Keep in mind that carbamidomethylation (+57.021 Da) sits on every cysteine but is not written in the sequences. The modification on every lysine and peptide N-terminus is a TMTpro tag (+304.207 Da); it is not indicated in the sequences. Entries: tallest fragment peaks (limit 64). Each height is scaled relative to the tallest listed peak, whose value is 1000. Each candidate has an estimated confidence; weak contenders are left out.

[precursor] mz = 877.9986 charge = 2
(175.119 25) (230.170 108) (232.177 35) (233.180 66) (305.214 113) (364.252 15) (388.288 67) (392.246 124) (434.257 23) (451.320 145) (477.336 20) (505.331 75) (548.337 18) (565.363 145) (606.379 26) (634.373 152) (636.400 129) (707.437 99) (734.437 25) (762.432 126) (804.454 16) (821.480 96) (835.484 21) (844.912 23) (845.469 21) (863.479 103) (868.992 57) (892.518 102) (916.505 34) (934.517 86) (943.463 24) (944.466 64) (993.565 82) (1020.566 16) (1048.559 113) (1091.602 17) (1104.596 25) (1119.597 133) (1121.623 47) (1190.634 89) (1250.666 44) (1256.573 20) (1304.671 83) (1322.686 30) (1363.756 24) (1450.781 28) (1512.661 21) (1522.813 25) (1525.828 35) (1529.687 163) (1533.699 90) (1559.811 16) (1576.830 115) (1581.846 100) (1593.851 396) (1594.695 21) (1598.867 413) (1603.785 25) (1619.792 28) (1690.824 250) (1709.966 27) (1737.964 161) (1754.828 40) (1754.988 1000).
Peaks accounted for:
451.320  y1 +K
565.363  y2 +N
636.400  y3 +A
707.437  y4 +A
821.480  y5 +N
892.518  y6 +A
993.565  y7 +T
1121.623  y8 +Q
1250.666  y9 +E
1363.756  y10 +L
392.246  b1 +S
505.331  b2 +L
634.373  b3 +E
762.432  b4 +Q
863.479  b5 +T
934.517  b6 +A
1048.559  b7 +N
1119.597  b8 +A
1190.634  b9 +A
1304.671  b10 +N
548.337  y2-NH3
804.454  y5-NH3
1104.596  y8-NH3
845.469  b5-H2O
916.505  b6-H2O
364.252  a1
477.336  a2
606.379  a3
734.437  a4
835.484  a5
1020.566  a7
1091.602  a8
868.992  parent-H2O++
1754.988  parent
305.214  tag ion
Candidates, best first:
  SLEQTANAANK (prob. 0.99)
Modifications: only the fixed ones | Formula: C62[13C]14H129N17[15N]4O25 | Calculated mass: 1753.9820 Da | Share of listed intensity explained: 58% | Bonds covered: 10 of 10 | Measured neutral mass: 1753.983 Da | Stretches of unproven order: none

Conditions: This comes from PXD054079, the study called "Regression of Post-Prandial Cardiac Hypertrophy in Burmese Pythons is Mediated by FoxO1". This one is from Python bivittatus. Experimental condition: material: heart ventricle tissue; mixed: pooled feeding timepoints (TMT multiplex). The sample was digested using trypsin. The instrument was Q Exactive HF-X. Peaks come from MaxQuant's processed lists, in which most multiply charged fragments are given as 1+.